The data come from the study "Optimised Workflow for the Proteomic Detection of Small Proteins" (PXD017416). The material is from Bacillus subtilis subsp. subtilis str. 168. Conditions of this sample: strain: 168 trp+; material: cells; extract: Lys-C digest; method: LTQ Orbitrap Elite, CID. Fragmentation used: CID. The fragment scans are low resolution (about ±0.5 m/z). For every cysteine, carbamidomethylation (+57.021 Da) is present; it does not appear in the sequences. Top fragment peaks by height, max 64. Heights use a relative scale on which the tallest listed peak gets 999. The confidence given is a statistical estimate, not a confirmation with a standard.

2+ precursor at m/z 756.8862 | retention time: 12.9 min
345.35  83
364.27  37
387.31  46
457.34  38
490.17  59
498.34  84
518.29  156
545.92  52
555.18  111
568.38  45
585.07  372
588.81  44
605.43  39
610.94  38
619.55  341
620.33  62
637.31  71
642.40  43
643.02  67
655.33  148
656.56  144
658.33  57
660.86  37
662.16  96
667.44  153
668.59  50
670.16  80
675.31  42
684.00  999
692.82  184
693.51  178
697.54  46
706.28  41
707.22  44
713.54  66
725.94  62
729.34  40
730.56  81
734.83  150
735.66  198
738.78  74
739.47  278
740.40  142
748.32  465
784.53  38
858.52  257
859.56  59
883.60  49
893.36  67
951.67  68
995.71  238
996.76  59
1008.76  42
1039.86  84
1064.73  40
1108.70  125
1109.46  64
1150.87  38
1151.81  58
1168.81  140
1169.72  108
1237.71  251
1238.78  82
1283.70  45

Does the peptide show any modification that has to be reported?
No modification to report.

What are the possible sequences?
1. TKDERVEHLEEK, 99%

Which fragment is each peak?
ion	m/z
b3	345.35
y3-H2O	387.31
b4-NH3	457.34
b8^2+	498.34
y4	518.29
b9^2+	555.18
y9^2+	585.07
b10^2+	619.55
y10^2+	642.40
y5	655.33
b11^2+	684.00
b6	729.34
precursor-H2O^2+	748.32
y6	784.53
b7	858.52
b7 isotope	859.56
y7	883.60
b8	995.71
b8 isotope	996.76
y8	1039.86
b9	1108.70
y9-NH3	1151.81
y9	1168.81
y9 isotope	1169.72
b10	1237.71
b10 isotope	1238.78
y10	1283.70

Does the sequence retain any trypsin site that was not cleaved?
The sequence shows 2: after K2 and R5.

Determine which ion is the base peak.
m/z 684.00 is due to b11^2+, that is, the first 11 residues (TKDERVEHLEE), charge 2+.